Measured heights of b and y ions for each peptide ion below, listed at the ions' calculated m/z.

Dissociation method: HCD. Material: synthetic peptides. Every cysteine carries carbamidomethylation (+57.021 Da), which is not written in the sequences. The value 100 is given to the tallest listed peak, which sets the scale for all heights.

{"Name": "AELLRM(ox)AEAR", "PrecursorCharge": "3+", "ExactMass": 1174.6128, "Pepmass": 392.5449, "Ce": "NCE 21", "msms": [[201.0870, 20.00, "b2"], [246.1561, 5.00, "y2"], [314.1711, 2.00, "b3"], [375.1987, 7.00, "y3"], [431.7318, 21.00, "y7²⁺"], [446.2358, 1.00, "y4"], [488.2738, 100.00, "y8²⁺"], [552.7952, 22.00, "y9²⁺"], [730.3916, 3.00, "b6"]]}

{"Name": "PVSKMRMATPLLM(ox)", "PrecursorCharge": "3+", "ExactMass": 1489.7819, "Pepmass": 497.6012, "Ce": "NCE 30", "msms": [[166.0532, 100.00, "y1"], [197.1284, 17.00, "b2"], [279.1373, 28.00, "y2"], [284.1605, 3.00, "b3"], [451.2410, 2.00, "b8²⁺"], [489.2741, 3.00, "y4"], [501.7648, 16.00, "b9²⁺"], [550.2912, 26.00, "b10²⁺"], [590.3218, 5.00, "y5"], [606.8332, 62.99, "b11²⁺"], [663.3752, 18.01, "b12²⁺"], [901.4747, 3.00, "b8"], [1002.5223, 8.00, "b9"], [1212.6592, 10.00, "b11"]]}

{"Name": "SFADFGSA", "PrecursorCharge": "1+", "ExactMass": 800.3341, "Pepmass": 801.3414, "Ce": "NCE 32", "msms": [[177.0870, 18.99, "y2"], [234.1084, 11.00, "y3"], [235.1077, 100.00, "b2"], [306.1448, 30.00, "b3"], [381.1768, 11.00, "y4"], [421.1718, 52.00, "b4"], [568.2402, 6.00, "b5"], [625.2617, 6.00, "b6"], [712.2937, 3.00, "b7"]]}

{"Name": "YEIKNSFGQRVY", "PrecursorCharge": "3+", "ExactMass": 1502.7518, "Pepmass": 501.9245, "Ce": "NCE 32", "msms": [[182.0812, 62.01, "y1"], [281.1496, 2.00, "y2"], [293.1132, 48.00, "b2"], [311.6690, 1.00, "y5²⁺"], [368.1872, 3.00, "b6²⁺"], [385.2032, 2.00, "y6²⁺"], [406.1973, 3.00, "b3"], [437.2507, 10.00, "y3"], [549.7881, 29.00, "y9²⁺"], [565.3093, 15.00, "y4"], [606.3302, 26.00, "y10²⁺"], [612.3120, 5.00, "b10²⁺"], [622.3307, 100.00, "y5"], [648.3351, 4.00, "b5"], [661.8462, 16.00, "b11²⁺"], [670.8515, 15.00, "y11²⁺"], [735.3672, 8.00, "b6"], [769.3992, 14.00, "y6"], [856.4312, 12.00, "y7"], [970.4741, 27.00, "y8"], [1098.5691, 3.00, "y9"]]}

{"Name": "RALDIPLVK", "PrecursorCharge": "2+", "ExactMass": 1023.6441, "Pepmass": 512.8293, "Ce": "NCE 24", "msms": [[147.1128, 60.01, "y1"], [246.1812, 39.99, "y2"], [333.7003, 60.01, "b6²⁺"], [456.2565, 100.00, "b4"], [569.3406, 20.00, "b5"], [569.4021, 60.01, "y5"], [779.4774, 79.98, "b7"], [878.5458, 79.98, "b8"]]}

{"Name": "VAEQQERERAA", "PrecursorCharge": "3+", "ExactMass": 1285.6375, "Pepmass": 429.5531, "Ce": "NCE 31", "msms": [[161.0921, 2.00, "y2"], [171.1128, 6.00, "b2"], [301.6721, 2.00, "y5²⁺"], [317.1932, 3.00, "y3"], [366.1934, 1.00, "y6²⁺"], [430.2227, 3.00, "y7²⁺"], [446.2358, 2.00, "y4"], [485.7331, 4.00, "b8²⁺"], [494.2520, 12.00, "y8²⁺"], [558.7733, 54.00, "y9²⁺"], [594.2918, 100.00, "y10²⁺"], [970.4589, 2.00, "b8"]]}

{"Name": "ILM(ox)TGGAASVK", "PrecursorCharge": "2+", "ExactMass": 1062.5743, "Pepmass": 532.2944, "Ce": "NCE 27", "msms": [[147.1128, 7.00, "y1"], [227.1754, 56.01, "b2"], [246.1812, 3.00, "y2"], [333.2133, 7.00, "y3"], [374.2108, 25.00, "b3"], [404.2504, 5.00, "y4"], [419.2104, 49.00, "y9²⁺"], [475.2585, 5.00, "b4"], [475.7524, 62.01, "y10²⁺"], [589.3304, 42.99, "y7"], [690.3781, 87.01, "y8"], [837.4135, 100.00, "y9"], [950.4976, 11.00, "y10"]]}

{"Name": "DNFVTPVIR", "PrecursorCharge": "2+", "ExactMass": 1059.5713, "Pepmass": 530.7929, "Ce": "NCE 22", "msms": [[175.1190, 2.00, "y1"], [230.0771, 54.00, "b2"], [293.1896, 2.00, "y5²⁺"], [377.1456, 46.00, "b3"], [416.2580, 9.00, "y7²⁺"], [476.2140, 17.00, "b4"], [484.3242, 37.01, "y4"], [577.2617, 8.00, "b5"], [585.3719, 100.00, "y5"], [684.4403, 62.01, "y6"], [831.5087, 34.01, "y7"]]}

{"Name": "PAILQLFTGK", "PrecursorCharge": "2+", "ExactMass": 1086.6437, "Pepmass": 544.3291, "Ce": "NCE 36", "msms": [[147.1128, 17.00, "y1"], [169.0972, 100.00, "b2"], [204.1343, 18.99, "y2"], [282.1812, 33.01, "b3"], [305.1819, 28.00, "y3"], [395.2653, 4.00, "b4"], [452.2504, 32.01, "y4"], [523.3239, 4.00, "b5"], [565.3344, 25.00, "y5"], [636.4079, 3.00, "b6"], [693.3930, 15.00, "y6"], [806.4771, 32.01, "y7"], [919.5612, 20.00, "y8"], [990.5983, 28.00, "y9"]]}

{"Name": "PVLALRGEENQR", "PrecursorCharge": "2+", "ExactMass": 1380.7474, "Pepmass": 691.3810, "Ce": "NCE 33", "msms": [[175.1190, 85.99, "y1"], [197.1284, 100.00, "b2"], [310.2125, 50.00, "b3"], [381.2496, 29.00, "b4"], [417.2205, 52.98, "y3"], [444.7177, 6.00, "y7²⁺"], [494.3337, 13.00, "b5"], [536.7783, 12.00, "y9²⁺"], [540.2958, 6.00, "b10²⁺"], [546.2631, 40.99, "y4"], [593.3204, 18.99, "y10²⁺"], [642.8546, 9.00, "y11²⁺"], [650.4348, 32.01, "b6"], [675.3057, 12.00, "y5"], [732.3271, 83.01, "y6"], [836.4988, 34.01, "b8"], [965.5414, 42.99, "b9"], [1079.5844, 27.00, "b10"], [1207.6429, 38.99, "b11"]]}

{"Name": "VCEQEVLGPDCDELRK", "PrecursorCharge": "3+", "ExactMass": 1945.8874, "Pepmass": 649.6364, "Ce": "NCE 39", "msms": [[147.1128, 11.00, "y1"], [260.1064, 48.00, "b2"], [303.2139, 14.00, "y2"], [389.1489, 13.00, "b3"], [410.7027, 13.00, "y6²⁺"], [416.2980, 38.99, "y3"], [468.2162, 16.00, "y7²⁺"], [516.7426, 49.00, "y8²⁺"], [545.2533, 48.00, "y9²⁺"], [545.3406, 48.00, "y4"], [601.7953, 12.00, "y10²⁺"], [646.2501, 25.00, "b5"], [651.3295, 2.00, "y11²⁺"], [660.3675, 25.00, "y5"], [745.3185, 4.00, "b6"], [820.3982, 72.02, "y6"], [844.4014, 1.00, "y14²⁺"], [915.4241, 2.00, "b8"], [935.4251, 50.98, "y7"], [1032.4779, 43.99, "y8"], [1089.4994, 100.00, "y9"], [1202.5834, 42.99, "y10"], [1301.6519, 11.00, "y11"], [1430.6945, 4.00, "y12"]]}

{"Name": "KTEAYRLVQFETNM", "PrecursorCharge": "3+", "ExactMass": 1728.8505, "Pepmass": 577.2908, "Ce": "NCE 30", "msms": [[150.0583, 68.99, "y1"], [230.1499, 6.00, "b2"], [264.1013, 18.99, "y2"], [359.1925, 3.00, "b3"], [365.1489, 6.00, "y3"], [375.2007, 4.00, "b6²⁺"], [430.2296, 3.00, "b4"], [431.7427, 3.00, "b7²⁺"], [481.2769, 16.00, "b8²⁺"], [545.3062, 72.02, "b9²⁺"], [569.2897, 1.00, "y9²⁺"], [593.2930, 1.00, "b5"], [618.8404, 56.98, "b10²⁺"], [683.3617, 100.00, "b11²⁺"], [733.8856, 40.99, "b12²⁺"], [749.3940, 2.00, "b6"], [790.9070, 33.01, "b13²⁺"], [862.4781, 3.00, "b7"], [961.5466, 17.00, "b8"], [1089.6051, 10.00, "b9"], [1137.5721, 2.00, "y9"], [1236.6736, 3.00, "b10"]]}

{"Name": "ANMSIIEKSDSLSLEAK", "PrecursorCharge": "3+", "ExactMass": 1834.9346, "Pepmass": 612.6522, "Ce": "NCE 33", "msms": [[147.1128, 27.00, "y1"], [186.0873, 100.00, "b2"], [218.1499, 45.00, "y2"], [317.1278, 12.00, "b3"], [347.1925, 16.00, "y3"], [404.1598, 3.00, "b4"], [460.2766, 12.00, "y4"], [539.2930, 36.01, "y10²⁺"], [547.3086, 37.99, "y5"], [603.8143, 32.01, "y11²⁺"], [660.3563, 47.00, "y12²⁺"], [716.8983, 32.01, "y13²⁺"], [747.4247, 20.00, "y7"], [760.4143, 52.98, "y14²⁺"], [809.9033, 3.00, "b15²⁺"], [825.9346, 39.99, "y15²⁺"], [862.4517, 21.00, "y8"], [949.4836, 74.02, "y9"], [1077.5786, 31.01, "y10"], [1206.6212, 30.00, "y11"], [1319.7053, 12.00, "y12"]]}

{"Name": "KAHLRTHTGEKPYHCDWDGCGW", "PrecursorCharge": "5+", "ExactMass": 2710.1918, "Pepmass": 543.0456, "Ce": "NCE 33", "msms": [[200.1394, 10.00, "b2"], [205.0972, 100.00, "y1"], [262.1186, 83.01, "y2"], [303.6954, 1.00, "b5²⁺"], [337.1983, 7.00, "b3"], [420.5704, 4.00, "b11³⁺"], [422.1493, 4.00, "y3"], [422.7487, 18.01, "b7²⁺"], [450.2823, 2.00, "b4"], [452.9214, 3.00, "b12³⁺"], [473.2725, 8.00, "b8²⁺"], [501.7832, 3.00, "b9²⁺"], [552.9621, 21.00, "b14³⁺"], [566.3045, 29.00, "b10²⁺"], [606.3057, 17.00, "b15³⁺"], [630.3520, 27.00, "b11²⁺"], [644.6479, 97.02, "b16³⁺"], [706.6744, 30.00, "b17³⁺"], [745.0167, 43.99, "b18³⁺"], [760.4100, 7.00, "b13²⁺"], [764.0239, 43.99, "b19³⁺"], [828.9395, 11.00, "b14²⁺"], [844.4901, 5.00, "b7"], [966.4683, 6.00, "b16²⁺"]]}